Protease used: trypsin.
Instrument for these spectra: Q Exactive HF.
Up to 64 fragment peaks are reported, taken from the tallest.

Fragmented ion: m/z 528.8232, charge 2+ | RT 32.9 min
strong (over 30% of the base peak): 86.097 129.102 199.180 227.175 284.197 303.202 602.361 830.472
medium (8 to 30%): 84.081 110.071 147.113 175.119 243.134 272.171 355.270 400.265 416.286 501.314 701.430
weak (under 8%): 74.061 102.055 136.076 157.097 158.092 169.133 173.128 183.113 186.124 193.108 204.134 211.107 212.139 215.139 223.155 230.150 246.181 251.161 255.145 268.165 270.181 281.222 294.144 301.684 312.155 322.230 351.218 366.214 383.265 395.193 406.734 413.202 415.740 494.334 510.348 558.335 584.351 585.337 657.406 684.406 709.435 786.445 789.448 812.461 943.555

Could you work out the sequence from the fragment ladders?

A precursor at m/z 528.8232 with charge 2+ means a neutral mass of 1055.632 Da.

Stepping through the y ions from the C-terminus, beginning from water plus a proton (19.018):
y1 175.119: +156.101 = R
y2 272.171: +97.052 = P
y3 400.265: +128.094 = K
y4 501.314: +101.049 = T
y5 602.361: +101.047 = T
y6 701.430: +99.069 = V
y7 830.472: +129.042 = E
y8 943.555: +113.083 = L/I
What is left from the last y ion to MH+: 113.08 = L/I

Answer: the peptide is LLEVTTKPR, with calculated mass 1055.634 Da. The masses do not tell L from I, so that choice is not read from the ladders.

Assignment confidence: very strong, 99%
Peak labels: Imm-L/I = 86.097, a(2) = 199.180, b(2) = 227.175, y(5) = 602.361, y(7) = 830.472, y(6) = 701.430, y(2) = 272.171, y(4) = 501.314, internal-LE = 243.134, y(1) = 175.119, Imm-K-17 = 84.081, y(3) = 400.265, internal-LE-28 = 215.139, y(2)-17 = 255.145, internal-TK = 230.150, y(7)-18 = 812.461, internal-TK-18 = 212.139, y(5)^2 = 301.684, y(7)-18^2 = 406.734, y(8) = 943.555, Imm-E = 102.055, y(5)-17 = 585.337, y(1)-17 = 158.092, y(6)-17 = 684.406, y(6)^2 = 351.218, y(7)^2 = 415.740, y(5)-18 = 584.351, Imm-T = 74.061, y(4)^2 = 251.161